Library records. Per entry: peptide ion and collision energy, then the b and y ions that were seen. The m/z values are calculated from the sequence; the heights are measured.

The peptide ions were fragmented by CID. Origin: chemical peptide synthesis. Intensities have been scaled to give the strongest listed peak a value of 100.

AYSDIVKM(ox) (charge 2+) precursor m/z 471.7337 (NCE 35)
(777.414,13) b7;
(708.360,100) y6;
(649.319,20) b6;
(621.328,16) y5;
(550.251,15) b5;
(506.301,9) y4;
(437.167,7) b4;
(436.215,7) y7++;
(393.217,25) y3;
(354.683,3) y6++;
(322.140,9) b3;
(294.148,19) y2;
(235.108,32) b2;
(166.053,10) y1

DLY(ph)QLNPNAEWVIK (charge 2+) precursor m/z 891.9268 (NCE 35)
(1636.741,8) b13;
(1523.657,4) b12;
(1424.588,3) b11;
(1311.706,6) y11;
(1238.509,4) b10;
(1183.647,8) y10;
(1109.466,4) b9;
(1070.563,36) y9;
(1038.429,1) b8;
(956.520,100) y8;
(924.386,1) b7;
(859.467,7) y7;
(834.413,1) y13++;
(827.333,50) b6;
(777.871,5) y12++;
(745.424,3) y6;
(713.291,22) b5;
(674.387,5) y5;
(656.356,1) y11++;
(600.207,8) b4;
(545.345,5) y4;
(472.148,4) b3;
(359.265,2) y3

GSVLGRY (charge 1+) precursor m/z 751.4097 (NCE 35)
(694.388,3) y6;
(607.356,8) y5;
(570.336,100) b6;
(508.288,9) y4;
(414.235,5) b5;
(395.204,7) y3;
(357.213,11) b4;
(338.182,3) y2;
(244.129,7) b3

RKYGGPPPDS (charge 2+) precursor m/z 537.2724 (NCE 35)
(789.341,2) y8;
(756.415,14) b7;
(659.362,12) b6;
(626.278,2) y7;
(562.310,9) b5;
(512.235,9) y5;
(505.288,12) b4;
(484.751,100) b9++;
(459.222,2) y9++;
(448.267,4) b3;
(427.238,7) b8++;
(415.182,14) y4;
(378.711,12) b7++;
(330.185,2) b6++;
(318.130,5) y3;
(285.203,3) b2;
(281.658,1) b5++

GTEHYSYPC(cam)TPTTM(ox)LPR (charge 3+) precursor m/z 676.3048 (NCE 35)
(1196.468,28) b10;
(1095.420,7) b9;
(932.487,17) y8;
(878.371,14) b15++;
(838.337,38) b7;
(831.439,100) y7;
(821.829,3) b14++;
(748.312,3) b13++;
(734.387,7) y6;
(697.788,3) b12++;
(647.264,3) b11++;
(633.339,17) y5;
(598.737,97) b10++;
(595.289,69) y10++;
(548.214,10) b9++;
(532.291,7) y4;
(468.198,10) b8++;
(466.747,21) y8++;
(416.223,62) y7++;
(385.256,3) y3;
(272.172,7) y2

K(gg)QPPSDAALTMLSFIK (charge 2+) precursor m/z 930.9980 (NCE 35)
(1490.792,100) y14;
(1393.740,4) y13;
(1367.699,2) b12;
(1296.687,1) y12;
(1209.655,1) y11;
(1123.574,2) b10;
(1094.628,5) y10;
(1023.591,2) y9;
(1022.527,2) b9;
(952.554,2) y8;
(909.442,3) b8;
(857.945,3) b15++;
(839.470,4) y7;
(838.405,2) b7;
(809.929,2) y15++;
(801.403,2) b14++;
(767.368,2) b6;
(745.900,88) y14++;
(738.422,1) y6;
(727.869,1) b13++;
(697.373,1) y13++;
(652.341,2) b5;
(607.381,2) y5;
(494.297,2) y4;
(468.257,1) b3;
(371.204,22) b2

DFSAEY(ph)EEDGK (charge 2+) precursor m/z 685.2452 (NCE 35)
(1223.378,6) b10;
(1166.356,12) b9;
(1107.388,100) y9;
(1051.329,12) b8;
(1020.356,65) y8;
(949.319,74) y7;
(922.287,6) b7;
(820.276,83) y6;
(793.244,10) b6;
(627.732,12) y10++;
(577.246,28) y5;
(554.198,85) y9++;
(550.214,26) b5;
(510.682,12) y8++;
(475.163,4) y7++;
(448.204,10) y4;
(421.172,7) b4;
(350.135,19) b3;
(319.161,9) y3;
(263.103,25) b2;
(204.134,3) y2

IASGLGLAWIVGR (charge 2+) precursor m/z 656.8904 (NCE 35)
(1199.690,2) y12;
(1138.662,7) b12;
(1128.652,17) y11;
(1081.641,33) b11;
(1041.620,8) y10;
(984.599,7) y9;
(982.572,21) b10;
(871.515,100) y8;
(869.488,24) b9;
(814.493,26) y7;
(701.409,75) y6;
(683.409,25) b8;
(630.372,74) y5;
(612.372,27) b7;
(600.348,6) y12++;
(564.830,42) y11++;
(521.314,1) y10++;
(499.287,12) b6;
(444.293,46) y4;
(442.266,24) b5;
(331.209,28) y3;
(329.182,11) b4;
(272.160,2) b3;
(232.140,20) y2

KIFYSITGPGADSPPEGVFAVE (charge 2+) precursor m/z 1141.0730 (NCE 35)
(1963.980,2) b19;
(1892.891,3) y19;
(1816.912,22) b18;
(1729.828,6) y18;
(1717.843,3) b17;
(1660.822,10) b16;
(1642.796,4) y17;
(1531.779,8) b15;
(1529.712,27) y16;
(1434.726,6) b14;
(1428.664,47) y15;
(1371.643,37) y14;
(1337.674,64) b13;
(1274.590,2) y13;
(1250.642,40) b12;
(1217.568,3) y12;
(1067.546,100) b21++;
(1064.578,5) b10;
(1031.504,38) y10;
(1018.012,53) b20++;
(1007.556,3) b9;
(982.494,26) b19++;
(944.472,88) y9;
(910.503,39) b8;
(908.959,10) b18++;
(859.425,2) b17++;
(853.482,40) b7;
(847.420,10) y8;
(830.914,2) b16++;
(752.434,31) b6;
(750.367,1) y7;
(717.867,1) b14++;
(669.340,1) b13++;
(639.350,6) b5;
(621.324,3) y6;
(568.311,2) b11++;
(552.318,8) b4;
(465.234,8) y4;
(389.255,2) b3

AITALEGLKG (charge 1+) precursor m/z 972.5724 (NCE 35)
(901.535,6) y9;
(897.540,13) b9;
(788.451,18) y8;
(769.445,83) b8;
(687.404,12) y7;
(656.361,100) b7;
(616.366,11) y6;
(599.340,15) b6;
(503.282,13) y5;
(470.297,12) b5;
(374.240,15) y4;
(357.213,9) b4;
(317.218,1) y3;
(286.176,1) b3

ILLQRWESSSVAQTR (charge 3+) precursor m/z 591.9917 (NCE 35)
(1026.573,3) b8;
(964.469,3) y9;
(939.541,10) b7;
(835.427,25) y8;
(830.942,17) y14++;
(810.498,3) b6;
(800.428,7) b14++;
(774.400,100) y13++;
(749.904,10) b13++;
(748.395,18) y7;
(717.858,37) y12++;
(685.875,23) b12++;
(661.363,20) y6;
(653.829,13) y11++;
(650.356,37) b11++;
(624.419,5) b5;
(600.822,10) b10++;
(575.778,13) y10++;
(574.331,43) y5;
(557.306,17) b9++;
(513.790,13) b8++;
(475.262,95) y4;
(470.274,32) b7++;
(418.217,3) y8++;
(405.753,7) b6++;
(404.225,20) y3;
(374.701,2) y7++;
(340.259,3) b3;
(331.185,3) y6++;
(287.669,3) y5++;
(276.167,5) y2;
(227.175,20) b2

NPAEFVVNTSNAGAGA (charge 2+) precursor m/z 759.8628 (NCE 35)
(1301.612,16) b13;
(1244.591,24) b12;
(1236.585,4) y13;
(1173.553,12) b11;
(1107.543,13) y12;
(1059.510,9) b10;
(972.479,25) b9;
(960.474,19) y11;
(871.431,25) b8;
(861.406,67) y10;
(658.320,100) b6;
(648.295,33) y8;
(559.251,24) b5;
(547.247,18) y7;
(460.215,9) y6;
(412.183,13) b4;
(346.172,7) y5;
(283.140,4) b3;
(275.135,7) y4

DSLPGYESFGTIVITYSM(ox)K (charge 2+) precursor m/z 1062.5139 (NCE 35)
(1808.878,2) y16;
(1580.784,1) b15;
(1491.740,5) y13;
(1479.737,5) b14;
(1366.652,3) b13;
(1362.697,8) y12;
(1275.665,4) y11;
(1267.584,3) b12;
(1128.597,10) y10;
(1071.575,1) y9;
(996.431,2) b9;
(970.528,3) y8;
(961.484,9) y17++;
(904.942,100) y16++;
(857.444,9) y7;
(762.330,1) b7;
(758.375,8) y6;
(645.291,10) y5;
(544.244,2) y4;
(381.180,2) y3

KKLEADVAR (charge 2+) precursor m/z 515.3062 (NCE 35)
(901.510,19) y8;
(855.493,7) b8;
(784.456,1) b7;
(773.415,100) y7;
(685.388,18) b6;
(660.331,20) y6;
(570.361,2) b5;
(531.289,16) y5;
(499.324,10) b4;
(460.251,4) y4;
(451.259,56) y8++;
(392.732,1) b7++;
(387.211,18) y7++;
(345.224,22) y3;
(343.198,4) b6++;
(257.197,14) b2;
(246.156,3) y2;
(230.629,4) y4++;
(175.119,8) y1